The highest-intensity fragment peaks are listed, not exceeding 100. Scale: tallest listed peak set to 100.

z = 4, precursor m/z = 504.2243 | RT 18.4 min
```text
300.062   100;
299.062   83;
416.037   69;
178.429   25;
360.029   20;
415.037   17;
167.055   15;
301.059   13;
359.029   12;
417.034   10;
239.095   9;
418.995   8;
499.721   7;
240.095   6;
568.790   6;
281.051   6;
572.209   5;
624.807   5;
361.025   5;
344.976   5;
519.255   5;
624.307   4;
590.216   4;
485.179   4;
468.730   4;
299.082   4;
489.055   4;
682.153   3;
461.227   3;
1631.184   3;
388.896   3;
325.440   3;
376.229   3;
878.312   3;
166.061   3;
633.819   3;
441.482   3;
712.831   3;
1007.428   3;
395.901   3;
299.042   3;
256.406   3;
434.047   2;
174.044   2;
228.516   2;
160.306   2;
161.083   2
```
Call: [+27.9949]-HSSYSC[+57.0215]QVTHEGHTVEK
Reliability: outside chance, 20%
Competing matches: HS[+27.9949]SYSC[+57.0215]QVTHEGHTVEK (outside chance, 10%); HSS[+27.9949]YSC[+57.0215]QVTHEGHTVEK (outside chance, 10%)
Same sequence; the site is what is uncertain.
Ion assignments (best match): 468.730: y8^2; 519.255: y9^2; 568.790: y10^2; 712.831: y12^2; 166.061: b1; 590.216: b5; 878.312: b7; 624.307: y11-17^2; 485.179: b4-18; 572.209: b5-18; 499.721: prec-18^4; 624.807: y11-17^2 iso1

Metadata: The sample was prepared from Homo sapiens. Enzymatic digestion was performed using trypsin. The measurements used Orbitrap Fusion Lumos as the mass spectrometer and HCD for fragmentation.